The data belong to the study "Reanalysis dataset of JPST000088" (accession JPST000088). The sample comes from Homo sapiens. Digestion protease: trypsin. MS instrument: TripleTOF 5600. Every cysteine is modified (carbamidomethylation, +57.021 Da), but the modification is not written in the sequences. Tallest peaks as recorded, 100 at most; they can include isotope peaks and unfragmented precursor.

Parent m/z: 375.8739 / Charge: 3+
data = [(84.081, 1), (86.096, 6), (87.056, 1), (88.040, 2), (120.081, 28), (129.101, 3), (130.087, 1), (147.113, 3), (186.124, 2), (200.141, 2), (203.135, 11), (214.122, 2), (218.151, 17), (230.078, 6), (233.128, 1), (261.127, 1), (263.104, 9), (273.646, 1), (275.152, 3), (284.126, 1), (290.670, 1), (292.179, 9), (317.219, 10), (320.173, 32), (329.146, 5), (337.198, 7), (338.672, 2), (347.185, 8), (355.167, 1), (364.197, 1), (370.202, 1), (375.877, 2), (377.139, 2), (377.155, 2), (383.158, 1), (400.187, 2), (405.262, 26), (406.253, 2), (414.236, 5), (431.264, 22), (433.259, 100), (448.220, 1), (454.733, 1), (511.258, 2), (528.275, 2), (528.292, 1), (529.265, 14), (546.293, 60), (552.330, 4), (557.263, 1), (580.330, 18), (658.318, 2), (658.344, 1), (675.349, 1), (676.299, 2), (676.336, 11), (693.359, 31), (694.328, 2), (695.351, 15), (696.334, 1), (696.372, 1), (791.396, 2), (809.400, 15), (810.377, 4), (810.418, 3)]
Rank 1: RYIFDNVAK
Match probability: 99%
Molecular formula: C52H80N14O14; Precursor error: +1.8 ppm; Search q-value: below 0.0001; Observed mass: 1124.600 Da
Marked peaks: 84.081 is imm K-17 | 86.096 is imm L/I | 87.056 is imm N | 88.040 is imm D | 120.081 is imm F | 129.101 is y1-18 | 130.087 is y1-17 | 147.113 is y1 | 186.124 is int NV-28 | 200.141 is y2-18 | 214.122 is int NV | 218.151 is y2 | 230.078 is int DN | 263.104 is int FD | 273.646 is y5^2 | 290.670 is b4^2 | 292.179 is a2 | 317.219 is y3 | 320.173 is b2 | 329.146 is int DNV | 338.672 is y6-17^2 | 347.185 is y6^2 | 370.202 is precursor-17^3 | 375.877 is precursor^3 | 400.187 is int DNVA | 405.262 is a3 | 414.236 is y4-17 | 431.264 is y4 | 433.259 is b3 | 454.733 is b7^2 | 528.275 is y5-18 | 529.265 is y5-17 | 546.293 is y5 | 552.330 is a4 | 580.330 is b4 | 675.349 is y6-18 | 676.336 is y6-17 | 693.359 is y6 | 695.351 is b5 | 791.396 is b6-18 | 809.400 is b6